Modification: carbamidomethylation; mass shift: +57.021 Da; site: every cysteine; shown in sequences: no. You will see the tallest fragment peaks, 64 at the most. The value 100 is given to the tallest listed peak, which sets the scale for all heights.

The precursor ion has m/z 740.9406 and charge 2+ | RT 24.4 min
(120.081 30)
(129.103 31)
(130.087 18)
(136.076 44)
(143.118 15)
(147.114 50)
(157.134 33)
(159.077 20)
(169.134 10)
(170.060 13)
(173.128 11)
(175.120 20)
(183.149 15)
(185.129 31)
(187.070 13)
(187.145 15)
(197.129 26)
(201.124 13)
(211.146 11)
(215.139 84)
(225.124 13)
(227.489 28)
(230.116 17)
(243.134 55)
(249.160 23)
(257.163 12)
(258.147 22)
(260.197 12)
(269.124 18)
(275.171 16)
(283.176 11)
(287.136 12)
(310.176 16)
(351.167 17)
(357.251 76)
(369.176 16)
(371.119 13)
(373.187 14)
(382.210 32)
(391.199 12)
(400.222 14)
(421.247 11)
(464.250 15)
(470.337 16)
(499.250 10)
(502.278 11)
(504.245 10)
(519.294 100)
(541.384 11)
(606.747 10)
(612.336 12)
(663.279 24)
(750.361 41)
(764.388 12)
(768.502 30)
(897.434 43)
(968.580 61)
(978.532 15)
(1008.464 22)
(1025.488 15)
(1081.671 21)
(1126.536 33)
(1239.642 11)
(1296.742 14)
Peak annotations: 147.114 y1, 260.197 y2, 357.251 y3, 470.337 y4, 768.502 y8, 968.580 y10, 1081.671 y11, 1296.742 y14, 185.129 b2, 400.222 b5, 129.103 y1-18, 130.087 y1-17, 382.210 b5-18, 157.134 a2, 287.136 AGGT internal
Peptide call: LAGGTIAEGAVALPLK
Estimated confidence: almost certain
Modifications: none; Formula: C67H117N17O20; Calculated monoisotopic mass: 1479.8661 Da; Mass error: +0.4 ppm; Share of listed intensity explained: 30%; Observed mass: 1479.867 Da; Order taken from the database: L1-A2, G3-T5, A7-E8, G9-A12

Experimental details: The proteins had been digested by trypsin. Tandem mass spectra were obtained on Q Exactive HF by means of HCD fragmentation.